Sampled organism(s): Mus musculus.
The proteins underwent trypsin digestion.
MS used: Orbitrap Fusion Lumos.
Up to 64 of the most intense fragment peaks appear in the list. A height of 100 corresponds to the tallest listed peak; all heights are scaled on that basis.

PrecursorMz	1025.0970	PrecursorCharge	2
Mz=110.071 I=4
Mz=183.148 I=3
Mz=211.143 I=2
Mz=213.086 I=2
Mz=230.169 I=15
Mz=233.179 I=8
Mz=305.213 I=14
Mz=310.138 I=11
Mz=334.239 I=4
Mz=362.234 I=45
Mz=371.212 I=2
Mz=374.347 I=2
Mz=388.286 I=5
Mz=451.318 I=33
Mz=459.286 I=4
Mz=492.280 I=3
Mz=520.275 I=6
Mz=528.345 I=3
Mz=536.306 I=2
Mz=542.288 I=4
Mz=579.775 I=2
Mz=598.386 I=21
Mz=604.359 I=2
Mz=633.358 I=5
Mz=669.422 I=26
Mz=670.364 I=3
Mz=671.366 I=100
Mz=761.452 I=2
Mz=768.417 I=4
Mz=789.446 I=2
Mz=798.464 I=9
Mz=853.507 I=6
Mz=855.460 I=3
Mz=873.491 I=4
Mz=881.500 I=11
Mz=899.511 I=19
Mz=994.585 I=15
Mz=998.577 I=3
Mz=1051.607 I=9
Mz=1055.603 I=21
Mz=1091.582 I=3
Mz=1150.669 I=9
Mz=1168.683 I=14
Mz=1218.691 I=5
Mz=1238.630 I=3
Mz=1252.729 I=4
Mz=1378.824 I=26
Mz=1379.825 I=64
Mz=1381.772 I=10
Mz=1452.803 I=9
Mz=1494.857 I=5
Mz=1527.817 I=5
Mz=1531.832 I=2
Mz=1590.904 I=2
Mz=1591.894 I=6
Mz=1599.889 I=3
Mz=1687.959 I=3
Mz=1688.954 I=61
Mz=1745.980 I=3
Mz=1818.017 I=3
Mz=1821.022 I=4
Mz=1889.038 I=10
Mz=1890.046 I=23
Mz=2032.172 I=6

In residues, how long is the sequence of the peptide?
It contains 14 residues.

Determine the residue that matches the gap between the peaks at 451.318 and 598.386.
The two peaks differ by 147.068; this matches phenylalanine (F), residue mass 147.068.

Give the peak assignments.
mz,ion
451.32,y(1)
598.39,y(2)
669.42,y(3)
798.46,y(4)
899.51,y(5)
998.58,y(6)
1055.60,y(7)
1168.68,y(8)
1378.82,y(10)
1590.90,y(12)
1687.96,y(13)
362.23,b(1)
459.29,b(2)
671.37,b(4)
768.42,b(5)
881.50,b(6)
994.59,b(7)
1051.61,b(8)
1150.67,b(9)
334.24,a(1)
528.35,a(3)
853.51,a(6)
183.15,int PI-CO
211.14,int PI
213.09,int PD
310.14,int PPD
520.28,int PPDPI
536.31,int PDPIL
633.36,int PPDPIL
305.21,cleaved tag

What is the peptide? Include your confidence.
1. (+304.21)-GPPDPILGVTEAFK(+304.21) - very high, 99%

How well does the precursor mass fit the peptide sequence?
The mass error is -0.4 ppm, as the calculated m/z is 1025.0974.